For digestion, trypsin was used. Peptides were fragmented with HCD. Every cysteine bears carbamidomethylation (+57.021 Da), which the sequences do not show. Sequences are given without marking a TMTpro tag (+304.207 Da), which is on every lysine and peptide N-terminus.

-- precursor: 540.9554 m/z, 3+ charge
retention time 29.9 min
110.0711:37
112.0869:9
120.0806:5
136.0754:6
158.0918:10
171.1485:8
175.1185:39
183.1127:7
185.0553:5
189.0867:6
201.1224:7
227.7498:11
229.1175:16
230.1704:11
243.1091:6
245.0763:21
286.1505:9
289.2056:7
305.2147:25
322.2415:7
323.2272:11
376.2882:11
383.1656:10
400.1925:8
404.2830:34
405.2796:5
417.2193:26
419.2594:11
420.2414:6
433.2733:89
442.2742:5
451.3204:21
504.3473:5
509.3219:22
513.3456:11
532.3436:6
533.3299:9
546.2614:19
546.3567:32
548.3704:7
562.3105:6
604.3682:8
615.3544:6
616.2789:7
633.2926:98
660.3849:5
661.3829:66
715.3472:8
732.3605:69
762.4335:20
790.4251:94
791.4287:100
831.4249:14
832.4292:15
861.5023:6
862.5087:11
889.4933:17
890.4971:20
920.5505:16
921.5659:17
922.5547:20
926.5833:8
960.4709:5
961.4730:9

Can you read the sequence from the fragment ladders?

At charge 3+, a precursor m/z of 540.9554 gives a neutral mass of 1619.844 Da.

y ladder, starting at 19.018 for water plus a proton, read from the C-terminus:
y1 175.1185: +156.1007 = R
y3 417.2193: +242.1008 = tentatively N + Q, order unknown
y4 546.2614: +129.0421 = E
y5 633.2926: +87.0312 = S
y6 732.3605: +99.0679 = V
y7 831.4249: +99.0644 = V
y8 960.4709: +129.0460 = E
Delta mass, final y ion to intact peptide (MH+): 660.38 = residues left unassigned

b ladder, read from the N-terminal end, beginning with a proton (1.007):
b1 433.2733: +432.2660 = Q with the terminal +304.21
b2 546.3567: +113.0834 = L/I
b3 661.3829: +115.0262 = D
b4 790.4251: +129.0422 = E
b5 889.4933: +99.0682 = V

The steps fix QLDEVVSE[242.1008 Da]R, where a mass stands for residues that they leave open. L is written for L/I.

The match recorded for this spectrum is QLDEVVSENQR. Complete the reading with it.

242.1008 Da is NQ, whose residues add up to 242.102.
Total: 1619.844 Da calculated, 1619.844 Da from the precursor.

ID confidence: firm
Identified fragments: 633.29 = y(5); 790.43 = b(4); 433.27 = b(1); 732.36 = y(6); 661.38 = b(3); 175.12 = y(1); 546.36 = b(2); 417.22 = y(3); 305.21 = tag ion; 245.08 = internal-DE; 762.43 = a(4); 546.26 = y(4); 889.49 = b(5); 229.12 = internal-LD; 832.43 = y(7) isotope; 831.42 = y(7); 158.09 = y(1)-NH3; 286.15 = y(2)-NH3; 112.09 = Imm-R-NH3; 400.19 = y(3)-NH3; 201.12 = internal-LD-CO; 861.50 = a(5); 243.11 = internal-NQ; 960.47 = y(8); 405.28 = a(1)